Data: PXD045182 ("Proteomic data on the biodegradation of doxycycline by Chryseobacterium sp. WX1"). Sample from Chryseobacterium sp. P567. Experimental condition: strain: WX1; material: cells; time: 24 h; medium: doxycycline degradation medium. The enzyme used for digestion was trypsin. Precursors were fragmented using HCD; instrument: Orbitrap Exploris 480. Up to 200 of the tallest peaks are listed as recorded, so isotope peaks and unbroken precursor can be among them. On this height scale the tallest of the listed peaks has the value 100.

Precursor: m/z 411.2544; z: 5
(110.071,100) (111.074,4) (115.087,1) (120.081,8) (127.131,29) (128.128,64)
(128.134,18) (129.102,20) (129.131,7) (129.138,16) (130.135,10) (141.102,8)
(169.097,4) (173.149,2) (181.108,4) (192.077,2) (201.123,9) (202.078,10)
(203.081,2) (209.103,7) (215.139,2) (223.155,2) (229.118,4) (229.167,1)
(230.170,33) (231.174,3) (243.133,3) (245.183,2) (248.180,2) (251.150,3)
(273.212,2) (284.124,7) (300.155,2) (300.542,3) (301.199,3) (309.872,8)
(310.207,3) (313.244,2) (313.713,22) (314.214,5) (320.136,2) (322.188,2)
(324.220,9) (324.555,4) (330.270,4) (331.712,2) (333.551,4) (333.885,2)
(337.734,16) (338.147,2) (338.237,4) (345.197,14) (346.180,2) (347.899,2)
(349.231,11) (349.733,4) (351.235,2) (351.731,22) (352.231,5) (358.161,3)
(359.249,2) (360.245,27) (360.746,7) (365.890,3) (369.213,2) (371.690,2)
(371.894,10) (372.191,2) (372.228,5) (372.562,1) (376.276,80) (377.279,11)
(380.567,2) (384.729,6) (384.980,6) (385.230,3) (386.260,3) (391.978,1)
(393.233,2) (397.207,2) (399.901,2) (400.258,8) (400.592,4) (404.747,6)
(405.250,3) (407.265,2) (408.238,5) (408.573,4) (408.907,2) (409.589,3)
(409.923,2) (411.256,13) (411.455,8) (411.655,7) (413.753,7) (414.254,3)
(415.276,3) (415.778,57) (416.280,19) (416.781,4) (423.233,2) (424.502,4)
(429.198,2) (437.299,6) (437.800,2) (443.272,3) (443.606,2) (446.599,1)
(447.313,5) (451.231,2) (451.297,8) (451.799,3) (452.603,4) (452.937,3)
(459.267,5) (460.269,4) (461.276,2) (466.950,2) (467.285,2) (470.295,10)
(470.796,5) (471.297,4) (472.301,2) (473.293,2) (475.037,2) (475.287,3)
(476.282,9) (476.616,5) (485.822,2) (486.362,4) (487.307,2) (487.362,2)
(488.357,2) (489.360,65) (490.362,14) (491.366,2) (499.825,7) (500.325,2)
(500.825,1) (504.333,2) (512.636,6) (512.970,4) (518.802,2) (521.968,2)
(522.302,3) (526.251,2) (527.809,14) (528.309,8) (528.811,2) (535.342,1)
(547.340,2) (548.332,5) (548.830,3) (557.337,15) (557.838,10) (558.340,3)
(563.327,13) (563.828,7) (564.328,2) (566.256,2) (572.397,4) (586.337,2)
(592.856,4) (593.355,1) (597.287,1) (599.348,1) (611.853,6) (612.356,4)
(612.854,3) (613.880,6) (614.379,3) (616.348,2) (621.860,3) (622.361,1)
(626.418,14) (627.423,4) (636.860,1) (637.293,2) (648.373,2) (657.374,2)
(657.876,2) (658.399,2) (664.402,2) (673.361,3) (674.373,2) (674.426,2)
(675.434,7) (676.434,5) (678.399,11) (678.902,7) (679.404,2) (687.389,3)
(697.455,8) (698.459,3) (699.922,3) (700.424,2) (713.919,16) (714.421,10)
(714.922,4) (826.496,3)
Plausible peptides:
#1 DK[TMT6plex]K[TMT6plex]PADLEAHLK[TMT6plex] - 99%
Mods: a TMT 6/10/11-plex tag on K2, a TMT 6/10/11-plex tag on K3 and a TMT 6/10/11-plex tag on K12; Formula: C84[13C]12H161N20[15N]3O25; Monoisotopic mass: 2051.2348 Da; Precursor error: +0.4 ppm; Stretches of unproven order: D1-K2
Peak labels: 110.071 [imm. H] | 111.074 [imm. H isotope] | 127.131 [reporter] | 128.128 [reporter] | 128.134 [reporter] | 129.131 [reporter] | 129.138 [reporter] | 130.135 [reporter] | 141.102 [internal PA-CO] | 169.097 [internal PA] | 181.108 [internal AH-CO] | 201.123 [internal DL-CO] | 209.103 [internal AH] | 215.139 [internal LE-CO] | 223.155 [internal HL-CO] | 229.118 [internal DL] | 230.170 [cleaved tag] | 231.174 [cleaved tag isotope] | 243.133 [internal LE] | 245.183 [y2++] | 251.150 [internal HL] | 284.124 [internal PAD] | 300.155 [internal ADL] | 309.872 [b4+++] | 310.207 [b4+++ isotope] | 313.713 [y3++] | 314.214 [y3++ isotope] | 320.136 [internal EAH-H2O] | 322.188 [internal AHL] | 333.551 [b5+++] | 333.885 [b5+++ isotope] | 338.147 [internal EAH] | 349.231 [y4++] | 349.733 [y4++ isotope] | 358.161 [internal DLE] | 359.249 [y1-NH3] | 371.894 [b6+++] | 372.228 [b6+++ isotope] | 372.562 [b6+++ 2nd isotope] | 376.276 [y1] | 377.279 [y1 isotope] | 397.207 [internal PADL] | 404.747 [y5-H2O++] | 405.250 [y5-H2O++ isotope] | 407.265 [b3-NH3++] | 408.238 [y9+++] | 408.573 [y9+++ isotope] | 408.907 [y9+++ 2nd isotope] | 409.589 [b7+++] | 409.923 [b7+++ isotope] | 411.256 [p^5] | 411.455 [p^5 isotope] | 411.655 [p^5 2nd isotope] | 413.753 [y5++] | 414.254 [y5++ isotope] | 415.778 [b3++] | 416.280 [b3++ isotope] | 416.781 [b3++ 2nd isotope] | 429.198 [internal ADLE] | 451.231 [internal LEAH] | 452.603 [b8+++] | 452.937 [b8+++ isotope] | 470.295 [y6++] | 470.796 [y6++ isotope] | 471.297 [y6++ 2nd isotope] | 473.293 [b2] | 476.282 [b9+++] | 476.616 [b9+++ isotope] | 489.360 [y2] | 490.362 [y2 isotope] | 491.366 [y2 2nd isotope] | 499.825 [b5++] | 500.325 [b5++ isotope] | 500.825 [b5++ 2nd isotope] | 518.802 [y7-H2O++] | 521.968 [b10+++] | 526.251 [internal PADLE] | 527.809 [y7++] | 528.309 [y7++ isotope] | 528.811 [y7++ 2nd isotope] | 548.332 [b6-H2O++] | 548.830 [b6-H2O++ isotope] | 557.337 [b6++] | 557.838 [b6++ isotope] | 558.340 [b6++ 2nd isotope] | 563.327 [y8++] | 563.828 [y8++ isotope] | 564.328 [y8++ 2nd isotope] | 597.287 [internal PADLEA] | 611.853 [y9++] | 612.356 [y9++ isotope] | 612.854 [y9++ 2nd isotope] | 613.880 [b7++] | 614.379 [b7++ isotope] | 626.418 [y3] | 627.423 [y3 isotope] | 678.399 [b8++] | 678.902 [b8++ isotope] | 679.404 [b8++ 2nd isotope] | 697.455 [y4] | 698.459 [y4 isotope] | 713.919 [b9++] | 714.421 [b9++ isotope] | 714.922 [b9++ 2nd isotope] | 826.496 [y5]